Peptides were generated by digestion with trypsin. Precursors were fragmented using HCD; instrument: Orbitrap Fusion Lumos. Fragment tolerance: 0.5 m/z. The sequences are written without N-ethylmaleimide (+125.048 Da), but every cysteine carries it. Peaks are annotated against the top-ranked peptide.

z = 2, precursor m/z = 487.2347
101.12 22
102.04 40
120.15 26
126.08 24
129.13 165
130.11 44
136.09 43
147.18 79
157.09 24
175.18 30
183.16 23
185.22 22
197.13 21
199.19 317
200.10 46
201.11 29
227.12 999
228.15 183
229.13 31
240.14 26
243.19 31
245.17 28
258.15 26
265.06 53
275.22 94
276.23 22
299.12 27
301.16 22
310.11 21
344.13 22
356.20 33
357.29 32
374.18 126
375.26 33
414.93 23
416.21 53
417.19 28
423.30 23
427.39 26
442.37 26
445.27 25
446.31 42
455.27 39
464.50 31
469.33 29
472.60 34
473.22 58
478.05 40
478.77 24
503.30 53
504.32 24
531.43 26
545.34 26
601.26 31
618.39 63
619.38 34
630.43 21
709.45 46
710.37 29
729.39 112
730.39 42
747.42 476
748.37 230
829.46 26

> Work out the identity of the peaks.
120.15	imm F
129.13	y1-H2O
147.18	y1
199.19	a2
227.12	b2
258.15	y2-NH3
275.22	y2
356.20	b3
374.18	y3 or y6(2+)
503.30	b4
504.32	b4 M+1
618.39	y5
619.38	y5 M+1
729.39	y6-H2O
747.42	y6
748.37	y6 M+1

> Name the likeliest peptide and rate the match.
(pyro)-QDEFPVQK
How sure: high

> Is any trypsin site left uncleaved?
No site was missed.

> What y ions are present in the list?
y1, y2, y5 and y6.